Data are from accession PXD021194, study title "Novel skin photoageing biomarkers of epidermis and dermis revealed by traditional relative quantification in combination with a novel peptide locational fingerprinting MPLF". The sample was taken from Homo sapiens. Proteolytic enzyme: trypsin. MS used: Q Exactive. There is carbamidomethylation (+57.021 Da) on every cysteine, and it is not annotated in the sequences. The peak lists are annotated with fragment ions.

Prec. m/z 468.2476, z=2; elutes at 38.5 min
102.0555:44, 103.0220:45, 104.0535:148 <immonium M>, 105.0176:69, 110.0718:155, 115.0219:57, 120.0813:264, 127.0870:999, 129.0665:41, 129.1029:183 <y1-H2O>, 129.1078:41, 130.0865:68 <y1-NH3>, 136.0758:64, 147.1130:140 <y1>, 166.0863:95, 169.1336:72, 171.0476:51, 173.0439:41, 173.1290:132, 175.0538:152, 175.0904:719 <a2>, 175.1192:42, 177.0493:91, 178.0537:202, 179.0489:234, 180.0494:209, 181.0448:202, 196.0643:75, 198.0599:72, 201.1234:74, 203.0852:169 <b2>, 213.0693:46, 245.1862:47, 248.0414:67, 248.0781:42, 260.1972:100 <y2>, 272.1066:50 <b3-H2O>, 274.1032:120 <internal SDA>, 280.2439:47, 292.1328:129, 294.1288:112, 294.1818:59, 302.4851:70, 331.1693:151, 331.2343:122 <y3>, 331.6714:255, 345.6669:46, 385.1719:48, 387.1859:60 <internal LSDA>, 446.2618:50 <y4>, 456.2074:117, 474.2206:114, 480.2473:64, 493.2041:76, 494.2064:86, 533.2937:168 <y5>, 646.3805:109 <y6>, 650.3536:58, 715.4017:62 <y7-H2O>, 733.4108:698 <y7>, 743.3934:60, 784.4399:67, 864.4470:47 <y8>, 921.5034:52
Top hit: AMSLSDALK (0.99)
PTMs: none
Molecular formula: C39H70N10O14S
Calculated monoisotopic mass: 934.4794 Da
Error: +1.4 ppm
Intensity explained: 36%
Precursor neutral mass: 934.481 Da
Stretches of unproven order: none